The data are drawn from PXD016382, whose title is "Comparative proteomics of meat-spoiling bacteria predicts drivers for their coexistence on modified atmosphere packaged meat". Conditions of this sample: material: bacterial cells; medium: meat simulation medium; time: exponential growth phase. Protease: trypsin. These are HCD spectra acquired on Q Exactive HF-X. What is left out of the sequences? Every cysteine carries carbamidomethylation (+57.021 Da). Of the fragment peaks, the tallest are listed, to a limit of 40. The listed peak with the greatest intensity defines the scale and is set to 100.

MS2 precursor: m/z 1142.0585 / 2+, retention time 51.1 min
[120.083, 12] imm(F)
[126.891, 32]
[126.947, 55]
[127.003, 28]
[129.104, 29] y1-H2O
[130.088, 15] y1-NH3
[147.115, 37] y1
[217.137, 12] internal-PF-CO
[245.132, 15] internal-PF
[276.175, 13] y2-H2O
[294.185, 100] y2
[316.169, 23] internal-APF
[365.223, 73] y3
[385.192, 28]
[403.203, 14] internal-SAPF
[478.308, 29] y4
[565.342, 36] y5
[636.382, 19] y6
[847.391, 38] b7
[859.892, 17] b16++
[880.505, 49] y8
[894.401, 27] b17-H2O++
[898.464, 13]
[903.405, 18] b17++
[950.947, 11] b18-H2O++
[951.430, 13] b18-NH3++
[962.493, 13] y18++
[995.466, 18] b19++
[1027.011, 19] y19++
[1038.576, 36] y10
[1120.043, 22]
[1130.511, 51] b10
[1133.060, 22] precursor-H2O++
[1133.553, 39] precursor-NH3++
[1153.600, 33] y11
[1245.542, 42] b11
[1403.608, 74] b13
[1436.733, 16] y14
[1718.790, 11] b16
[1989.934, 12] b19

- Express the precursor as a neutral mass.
  Mass (neutral) 2282.102 Da, computed as (m/z − 1.00728) × 2.

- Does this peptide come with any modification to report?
  Modifications to report: none.

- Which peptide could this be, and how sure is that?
  1) TEEETTRPADDSAPFASLAFK [0.99]

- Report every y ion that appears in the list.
  y1, y2, y3, y4, y5, y6, y8, y10, y11, y14, y18 and y19.

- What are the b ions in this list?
  b7, b10, b11, b13, b16, b17 and b19.